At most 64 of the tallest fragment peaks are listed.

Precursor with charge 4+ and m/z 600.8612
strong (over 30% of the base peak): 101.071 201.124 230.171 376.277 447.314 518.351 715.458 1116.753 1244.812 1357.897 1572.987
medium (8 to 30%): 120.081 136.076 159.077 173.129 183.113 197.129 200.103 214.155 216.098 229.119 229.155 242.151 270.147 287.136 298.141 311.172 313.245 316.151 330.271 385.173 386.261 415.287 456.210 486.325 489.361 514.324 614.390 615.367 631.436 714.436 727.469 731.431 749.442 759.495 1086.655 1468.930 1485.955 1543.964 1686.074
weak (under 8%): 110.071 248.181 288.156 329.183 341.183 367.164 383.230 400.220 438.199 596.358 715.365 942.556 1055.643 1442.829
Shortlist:
1. IDSLSAQLSQLQK[TMT6plex]QLAAK[TMT6plex] [99%]
Modified residues: a TMT 6/10/11-plex tag on K13 and a TMT 6/10/11-plex tag on K18 | Molecular formula: C100[13C]8H188N26[15N]2O32 | Mass error: +0.1 ppm | Matched intensity: 71% | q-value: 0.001 | Source protein: Prelamin-A/C (LMNA, P02545) | Location: 299-316 | Organism: Homo sapiens | Precursor neutral mass: 2399.416 Da | Stretches of unproven order: I1-D2, L4-Q7
Fragment ions:
y1	376.277
y2	447.314
y3	518.351
y4	631.436
y5	759.495
y6	1116.753
y7	1244.812
y8	1357.897
y9	1485.955
y10	1572.987
y11	1686.074
y16(2+)	1086.655
b2	229.119
b3	316.151
b7	715.365
y9-17	1468.930
b3-18	298.141
a2	201.124
a3	288.156
precursor-18(4+)	596.358
internal SA	159.077
internal AQ	200.103
internal QL-28	214.155
internal SQ	216.098
internal QL	242.151
internal SAQ	287.136
internal QLS-18	311.172
internal QLS	329.183
internal LSAQ	400.220
internal QK[TMT6plex]	486.325
internal QLQK[TMT6plex]	727.469
immonium Q	101.071
tag ion	230.171

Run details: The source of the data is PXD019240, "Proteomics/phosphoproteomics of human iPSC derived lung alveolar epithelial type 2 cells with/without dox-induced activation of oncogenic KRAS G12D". The biological material was derived from Homo sapiens. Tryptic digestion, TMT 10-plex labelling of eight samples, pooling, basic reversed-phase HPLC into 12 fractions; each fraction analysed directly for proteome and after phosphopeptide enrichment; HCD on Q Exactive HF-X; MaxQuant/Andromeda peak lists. Sample conditions: strain: iPSC line with NKX2-1 GFP and SFTPC tdTomato reporters; material: iPSC-derived alveolar epithelial type 2 cells; genotype: doxycycline-inducible KRAS G12D in AAVS1; extract: whole proteome; tmt mix: doxycycline vs vehicle. Enzyme used for proteolysis: trypsin. Mass spectrometer used: Q Exactive HF-X. The software merged each recognised isotope cluster into one peak at charge 1.